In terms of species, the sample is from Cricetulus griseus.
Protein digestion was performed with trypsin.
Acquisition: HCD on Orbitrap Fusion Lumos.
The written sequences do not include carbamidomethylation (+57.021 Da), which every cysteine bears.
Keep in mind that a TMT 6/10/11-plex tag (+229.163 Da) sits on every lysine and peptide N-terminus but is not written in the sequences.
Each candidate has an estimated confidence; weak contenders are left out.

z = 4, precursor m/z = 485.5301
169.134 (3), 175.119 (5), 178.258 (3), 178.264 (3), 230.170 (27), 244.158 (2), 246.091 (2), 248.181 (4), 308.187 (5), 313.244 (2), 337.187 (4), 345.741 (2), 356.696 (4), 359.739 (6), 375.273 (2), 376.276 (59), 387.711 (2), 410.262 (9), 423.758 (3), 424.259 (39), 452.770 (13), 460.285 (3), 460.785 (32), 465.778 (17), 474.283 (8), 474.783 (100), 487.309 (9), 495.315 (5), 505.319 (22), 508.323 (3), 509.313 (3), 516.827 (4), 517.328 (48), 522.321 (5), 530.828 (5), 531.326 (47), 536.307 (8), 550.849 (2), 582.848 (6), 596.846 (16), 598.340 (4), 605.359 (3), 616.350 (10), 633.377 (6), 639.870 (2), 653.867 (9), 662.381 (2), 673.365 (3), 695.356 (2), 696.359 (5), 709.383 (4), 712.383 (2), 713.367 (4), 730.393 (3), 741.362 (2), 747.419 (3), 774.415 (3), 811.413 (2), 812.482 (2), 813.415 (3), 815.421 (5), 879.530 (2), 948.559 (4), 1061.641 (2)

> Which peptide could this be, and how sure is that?
MKETIMNQEK - 0.99

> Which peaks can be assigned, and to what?
376.28  y(1) +K
505.32  y(2) +E
633.38  y(3) +Q
747.42  y(4) +N
359.74  b(2)++ +MK
424.26  b(3)++ +E
948.56  b(4) +T
474.78  b(4)++
1061.64  b(5) +I
531.33  b(5)++
596.85  b(6)++ +M
653.87  b(7)++ +N
487.31  y(2)-H2O
244.16  y(2)-H2O++
616.35  y(3)-NH3
308.19  y(3)-H2O++
730.39  y(4)-NH3
465.78  b(4)-H2O++
522.32  b(5)-H2O++
709.38  b(8)-NH3++
246.09  internal-MN
230.17  intact tag

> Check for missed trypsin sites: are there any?
Number missed: 1, directly after K2.

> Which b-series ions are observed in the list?
b2, b3, b4, b5, b6 and b7.

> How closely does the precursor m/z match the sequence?
The m/z should be 485.5294 in theory, so the error is +1.3 ppm.